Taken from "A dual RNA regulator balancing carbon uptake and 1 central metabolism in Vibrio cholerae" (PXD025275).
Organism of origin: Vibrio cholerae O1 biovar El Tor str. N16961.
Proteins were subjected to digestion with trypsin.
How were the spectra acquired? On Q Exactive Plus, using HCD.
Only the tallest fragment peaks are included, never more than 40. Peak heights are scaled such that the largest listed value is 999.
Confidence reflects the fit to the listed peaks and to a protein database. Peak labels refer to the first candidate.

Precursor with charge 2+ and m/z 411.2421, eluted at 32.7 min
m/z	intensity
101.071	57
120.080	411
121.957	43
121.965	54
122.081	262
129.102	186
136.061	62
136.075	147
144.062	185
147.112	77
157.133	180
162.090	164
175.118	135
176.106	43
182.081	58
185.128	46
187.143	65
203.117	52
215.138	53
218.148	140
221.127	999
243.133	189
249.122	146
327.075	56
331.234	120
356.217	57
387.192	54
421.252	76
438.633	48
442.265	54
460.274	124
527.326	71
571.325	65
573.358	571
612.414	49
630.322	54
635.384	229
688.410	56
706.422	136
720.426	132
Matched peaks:
147.112: y1 +K
218.148: y2 +A
331.234: y3 +L
460.274: y4 +E
573.358: y5 +L
720.426: y6 +F
249.122: b2 +TF
129.102: y1-H2O
442.265: y4-H2O
221.127: a2
157.133: int(LA-CO)
185.128: int(LA)
215.138: int(LE-CO)
243.133: int(LE)
356.217: int(LEL)
120.080: F immonium
Ranking: {"TFLELAK": "99%"}
Mods: none | Formula: C39H64N8O11 | Calculated monoisotopic mass: 820.4695 Da | Intensity explained: 61% | Protein's organism: Vibrio cholerae | Observed mass: 820.470 Da